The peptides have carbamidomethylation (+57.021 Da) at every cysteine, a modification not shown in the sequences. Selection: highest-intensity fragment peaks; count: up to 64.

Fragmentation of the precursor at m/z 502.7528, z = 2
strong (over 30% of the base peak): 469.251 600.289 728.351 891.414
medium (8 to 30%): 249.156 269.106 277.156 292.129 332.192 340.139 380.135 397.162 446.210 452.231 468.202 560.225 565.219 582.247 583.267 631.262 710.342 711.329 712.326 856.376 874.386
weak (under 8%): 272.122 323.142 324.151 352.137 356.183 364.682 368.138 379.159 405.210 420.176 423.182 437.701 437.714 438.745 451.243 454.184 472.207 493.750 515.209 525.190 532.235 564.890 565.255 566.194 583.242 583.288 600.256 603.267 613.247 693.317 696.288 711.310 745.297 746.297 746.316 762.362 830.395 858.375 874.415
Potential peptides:
#1 IYQMHANK, 0.99
Bonds covered: 5 of 7
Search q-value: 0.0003
Residues the ladder does not order: A6-K8
Labelled peaks:
332.192	y(3)
469.251	y(4)
600.289	y(5)
728.351	y(6)
364.682	y(6)++
891.414	y(7)
446.210	y(7)++
277.156	b(2)
405.210	b(3)
451.243	y(4)-H2O
452.231	y(4)-NH3
583.267	y(5)-NH3
711.329	y(6)-NH3
874.386	y(7)-NH3
437.701	y(7)-NH3++
249.156	a(2)
493.750	precursor-H2O++
269.106	internal MH
292.129	internal YQ
397.162	internal QMH
454.184	internal MHAN
468.202	internal QMHA
560.225	internal YQMH

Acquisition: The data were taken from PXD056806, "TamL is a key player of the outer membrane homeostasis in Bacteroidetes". This one is from Flavobacterium johnsoniae. Conditions of this sample: medium: CYE medium. Digestion protease: trypsin. Note that the instrument was timsTOF Pro.